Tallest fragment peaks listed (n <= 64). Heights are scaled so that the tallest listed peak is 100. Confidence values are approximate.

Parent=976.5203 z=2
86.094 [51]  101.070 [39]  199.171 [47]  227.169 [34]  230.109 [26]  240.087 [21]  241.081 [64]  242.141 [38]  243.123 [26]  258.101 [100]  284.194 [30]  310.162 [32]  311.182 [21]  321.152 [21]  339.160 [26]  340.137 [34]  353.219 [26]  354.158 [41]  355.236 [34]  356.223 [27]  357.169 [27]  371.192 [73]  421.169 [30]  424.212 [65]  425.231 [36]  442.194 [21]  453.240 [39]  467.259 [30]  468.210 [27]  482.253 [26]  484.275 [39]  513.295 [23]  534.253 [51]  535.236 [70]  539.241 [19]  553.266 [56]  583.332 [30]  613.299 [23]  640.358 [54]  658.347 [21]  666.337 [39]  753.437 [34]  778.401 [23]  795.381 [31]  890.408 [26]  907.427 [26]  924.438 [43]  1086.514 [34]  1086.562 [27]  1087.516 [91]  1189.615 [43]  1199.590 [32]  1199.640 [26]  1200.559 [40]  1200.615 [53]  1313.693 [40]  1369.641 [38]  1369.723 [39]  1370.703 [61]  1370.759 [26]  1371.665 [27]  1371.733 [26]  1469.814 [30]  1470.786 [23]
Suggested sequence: ILQEVGILYQELENYK
ID confidence: 99%
Mods: none
Chemical formula: C90H142N20O28
Matched intensity: 35%
Bond coverage: 10 of 15
Source protein: DNA (cytosine-5-)-methyltransferase (A0A6F8E8E8)
Residues: 138-153
Peak identities:
86.09  immonium L/I
101.07  immonium Q
284.19  int(GIL)
355.24  b3
371.19  int(LQE)
421.17  int(YQE)
424.21  y3
467.26  b4-NH3
484.28  b4
534.25  int(LYQE)
535.24  y8-NH3²⁺
553.27  y4
640.36  b6
666.34  y5
753.44  b7
795.38  y6
1086.51  y8
1199.59  y9
1369.72  y11

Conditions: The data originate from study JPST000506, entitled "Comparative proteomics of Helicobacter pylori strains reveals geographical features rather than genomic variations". Conditions of this sample: organism: Helicobacter pylori. Proteins were subjected to digestion with trypsin.